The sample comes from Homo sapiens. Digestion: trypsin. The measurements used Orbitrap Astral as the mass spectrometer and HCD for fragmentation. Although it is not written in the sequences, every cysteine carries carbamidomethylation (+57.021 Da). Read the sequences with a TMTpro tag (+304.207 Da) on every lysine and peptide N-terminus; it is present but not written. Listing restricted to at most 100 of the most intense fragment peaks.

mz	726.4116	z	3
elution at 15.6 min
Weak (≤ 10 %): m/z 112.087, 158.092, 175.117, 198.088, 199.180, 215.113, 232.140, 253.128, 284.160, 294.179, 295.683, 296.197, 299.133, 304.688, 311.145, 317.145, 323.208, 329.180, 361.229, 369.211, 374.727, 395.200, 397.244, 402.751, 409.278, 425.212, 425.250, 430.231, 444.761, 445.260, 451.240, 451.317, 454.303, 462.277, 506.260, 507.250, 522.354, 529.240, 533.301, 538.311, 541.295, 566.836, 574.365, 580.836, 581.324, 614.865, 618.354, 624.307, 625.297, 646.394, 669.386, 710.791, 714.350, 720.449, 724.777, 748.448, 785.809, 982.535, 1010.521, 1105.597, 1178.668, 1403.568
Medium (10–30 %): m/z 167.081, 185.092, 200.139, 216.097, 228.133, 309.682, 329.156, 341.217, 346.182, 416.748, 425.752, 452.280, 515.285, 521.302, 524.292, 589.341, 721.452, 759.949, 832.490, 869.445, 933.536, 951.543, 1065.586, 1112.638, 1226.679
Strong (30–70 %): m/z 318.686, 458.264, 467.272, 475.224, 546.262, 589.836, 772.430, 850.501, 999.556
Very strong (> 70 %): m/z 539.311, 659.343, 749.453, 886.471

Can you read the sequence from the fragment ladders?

The precursor at m/z 726.4116 with charge 3+ has a neutral mass of 2176.213 Da.

Starting from water plus a proton (19.018), the y series reads from the C-terminus:
y1 175.117: +156.099 = R
y2 232.140: +57.023 = G
y3 346.182: +114.042 = N
y4 475.224: +129.042 = E
y5 546.262: +71.038 = A
y6 659.343: +113.081 = L/I
y7 772.430: +113.087 = L/I
y8 886.471: +114.041 = N
y9 999.556: +113.085 = L/I
y10 1112.638: +113.082 = L/I
y11 1226.679: +114.041 = N
What is left from the last y ion to MH+: 950.54 = an unread stretch

b-ion ladder, read starting at the N-terminus, from a single proton (1.007):
b1 452.280: +451.273 = F with the terminal +304.21
b2 539.311: +87.031 = S
b4 749.453: +210.142 = a gap that could be L/I + P
b5 850.501: +101.048 = T
b6 951.543: +101.042 = T
b7 1065.586: +114.043 = N
b8 1178.668: +113.082 = L/I

What the steps support is FS<gap 210.142>TTNLLNLLAENGR; they leave the rest open. Leu and Ile weigh the same, so both are written L.

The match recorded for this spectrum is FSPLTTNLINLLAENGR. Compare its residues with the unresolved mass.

- PL: calculated 210.137, observed 210.142
Peptide mass: 2176.218 Da (calculated).

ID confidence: very strong
Assigned peaks:
m/z 112.09: immonium R-NH3
m/z 158.09: y1-NH3
m/z 167.08: int SP-H2O
m/z 175.12: y1
m/z 185.09: int SP
m/z 198.09: int TN-H2O
m/z 200.14: int NL-CO
m/z 215.11: y2-NH3
m/z 216.10: int TN
m/z 228.13: int NL
m/z 232.14: y2
m/z 299.13: int TTN-H2O
m/z 317.15: int TTN
m/z 329.16: y3-NH3
m/z 329.18: int TNL
m/z 341.22: int NLI
m/z 346.18: y3
m/z 430.23: int LTTN
m/z 452.28: b1
m/z 454.30: int LINL
m/z 475.22: y4
m/z 521.30: b2-H2O
m/z 529.24: y5-NH3
m/z 539.31: b2
m/z 546.26: y5
m/z 618.35: b3-H2O
m/z 659.34: y6
m/z 721.45: a4
m/z 749.45: b4
m/z 772.43: y7
m/z 832.49: b5-H2O
m/z 850.50: b5
m/z 869.45: y8-NH3
m/z 886.47: y8
m/z 933.54: b6-H2O
m/z 951.54: b6
m/z 982.54: y9-NH3
m/z 999.56: y9
m/z 1065.59: b7
m/z 1112.64: y10
m/z 1178.67: b8
m/z 1226.68: y11